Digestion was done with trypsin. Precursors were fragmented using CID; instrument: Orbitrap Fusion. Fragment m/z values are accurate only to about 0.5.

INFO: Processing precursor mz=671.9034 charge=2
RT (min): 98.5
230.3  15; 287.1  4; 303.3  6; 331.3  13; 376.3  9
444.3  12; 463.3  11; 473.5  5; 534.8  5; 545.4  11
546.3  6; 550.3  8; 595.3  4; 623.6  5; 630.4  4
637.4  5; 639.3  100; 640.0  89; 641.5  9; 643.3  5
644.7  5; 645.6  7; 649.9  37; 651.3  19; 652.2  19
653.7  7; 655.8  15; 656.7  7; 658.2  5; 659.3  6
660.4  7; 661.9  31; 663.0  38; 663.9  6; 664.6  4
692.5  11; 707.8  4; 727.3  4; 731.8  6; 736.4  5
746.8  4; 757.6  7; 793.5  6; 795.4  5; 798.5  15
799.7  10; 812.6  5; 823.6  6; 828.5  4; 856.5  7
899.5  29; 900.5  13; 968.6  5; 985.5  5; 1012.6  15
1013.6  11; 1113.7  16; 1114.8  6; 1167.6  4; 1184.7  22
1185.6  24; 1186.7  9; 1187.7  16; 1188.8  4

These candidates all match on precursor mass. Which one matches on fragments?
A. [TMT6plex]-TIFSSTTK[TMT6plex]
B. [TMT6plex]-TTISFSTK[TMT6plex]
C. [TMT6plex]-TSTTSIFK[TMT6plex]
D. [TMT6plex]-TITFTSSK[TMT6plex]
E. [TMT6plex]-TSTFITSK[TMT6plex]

Choose D, [TMT6plex]-TITFTSSK[TMT6plex]. b and y ions matched: 5 for A, 5 for B, 5 for C, 12 for D and 4 for E.

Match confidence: 0.99
Explained peaks:
376.3: y1
463.3: y2
550.3: y3
651.3: y4
798.5: y5
899.5: y6
1012.6: y7
331.3: b1
444.3: b2
545.4: b3
692.5: b4
793.5: b5
303.3: a1
663.0: p-H2O++
900.5: y6 iso1
1013.6: y7 iso1